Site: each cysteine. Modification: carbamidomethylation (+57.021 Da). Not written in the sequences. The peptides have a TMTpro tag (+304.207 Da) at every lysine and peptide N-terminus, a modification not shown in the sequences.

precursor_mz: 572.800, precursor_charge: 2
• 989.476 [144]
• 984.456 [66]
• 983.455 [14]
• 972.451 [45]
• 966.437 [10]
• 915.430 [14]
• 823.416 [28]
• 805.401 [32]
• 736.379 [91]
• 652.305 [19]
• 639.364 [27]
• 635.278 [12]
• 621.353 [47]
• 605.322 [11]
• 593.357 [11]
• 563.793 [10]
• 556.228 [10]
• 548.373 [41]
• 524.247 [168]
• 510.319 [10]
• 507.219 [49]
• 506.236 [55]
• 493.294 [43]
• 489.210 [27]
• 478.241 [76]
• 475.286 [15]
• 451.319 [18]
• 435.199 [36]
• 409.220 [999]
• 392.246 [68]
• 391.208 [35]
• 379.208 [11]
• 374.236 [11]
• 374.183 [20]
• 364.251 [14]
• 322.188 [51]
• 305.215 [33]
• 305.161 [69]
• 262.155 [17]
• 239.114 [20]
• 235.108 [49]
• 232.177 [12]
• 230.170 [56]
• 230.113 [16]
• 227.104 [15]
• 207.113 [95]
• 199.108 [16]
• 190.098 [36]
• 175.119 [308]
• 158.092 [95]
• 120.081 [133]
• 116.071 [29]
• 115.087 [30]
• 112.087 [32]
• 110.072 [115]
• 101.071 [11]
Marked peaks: 101.071 = imm. Q, 112.087 = imm. R-NH3, 120.081 = imm. F, 158.092 = y1-NH3, 175.119 = y1, 207.113 = SF-CO internal, 230.113 = TQ internal, 235.108 = SF internal, 305.161 = y2-NH3, 305.215 = cleaved tag, 322.188 = y2, 364.251 = a1, 391.208 = y3-H2O, 392.246 = b1, 409.220 = y3, 475.286 = b2-H2O, 493.294 = b2, 506.236 = y4-H2O, 507.219 = y4-NH3, 524.247 = y4, 563.793 = prec-H2O++, 593.357 = a3, 621.353 = b3, 635.278 = y5-NH3, 652.305 = y5, 736.379 = b4, 805.401 = b5-H2O, 823.416 = b5
Possible peptides:
* STQN[+0.9840]SFR (99%)
Formula: C42[13C]7H78N12[15N]2O17
Monoisotopic mass: 1143.5845 Da
Explained intensity: 73%
Bond coverage: 6 of 6
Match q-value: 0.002
Neutral mass: 1143.585 Da
Residues whose order the peaks leave open: none

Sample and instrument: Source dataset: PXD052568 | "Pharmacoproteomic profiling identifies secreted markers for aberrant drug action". Sample source (organism): Homo sapiens. Sample conditions: strain: HepaRG. The protein sample was treated with trypsin for digestion.